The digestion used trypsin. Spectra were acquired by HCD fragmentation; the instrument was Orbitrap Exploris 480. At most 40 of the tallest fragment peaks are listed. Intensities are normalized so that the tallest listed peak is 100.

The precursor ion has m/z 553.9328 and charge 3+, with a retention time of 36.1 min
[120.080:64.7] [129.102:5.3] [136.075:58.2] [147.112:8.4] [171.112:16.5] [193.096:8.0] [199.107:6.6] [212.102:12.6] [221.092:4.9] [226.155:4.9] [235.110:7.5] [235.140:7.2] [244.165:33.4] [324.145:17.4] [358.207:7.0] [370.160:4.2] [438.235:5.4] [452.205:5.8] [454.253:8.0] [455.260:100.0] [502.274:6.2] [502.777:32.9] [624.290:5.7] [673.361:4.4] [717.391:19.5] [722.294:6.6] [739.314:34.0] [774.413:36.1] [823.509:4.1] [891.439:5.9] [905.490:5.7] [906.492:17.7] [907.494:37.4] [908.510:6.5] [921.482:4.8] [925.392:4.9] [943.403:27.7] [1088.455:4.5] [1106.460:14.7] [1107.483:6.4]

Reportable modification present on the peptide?
None.

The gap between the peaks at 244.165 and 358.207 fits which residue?
The distance between the peaks is 114.042, which fits the residue mass of asparagine (N), 114.043.

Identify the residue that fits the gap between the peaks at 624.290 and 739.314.
Between the peaks lies a gap of 115.024, matching aspartate (D), for which the residue mass is 115.027.

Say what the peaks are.
y1 147.11 | y2 244.17 | y3 358.21 | y4 455.26 | y6 717.39 | y7 774.41 | y8 921.48 | b2 324.15 | b3 452.21 | b5 624.29 | b6 739.31 | b6^2+ 370.16 | b8 943.40 | b9 1106.46 | y1-H2O 129.10 | y2-H2O 226.16 | y4-NH3 438.24 | b6-NH3 722.29 | b8-H2O 925.39 | b9-H2O 1088.46 | internal GY-CO 193.10 | internal PN 212.10 | internal GY 221.09 | F immonium 120.08 | Y immonium 136.08

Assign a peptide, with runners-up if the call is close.
WHQTADFGYVPNPK (almost certain)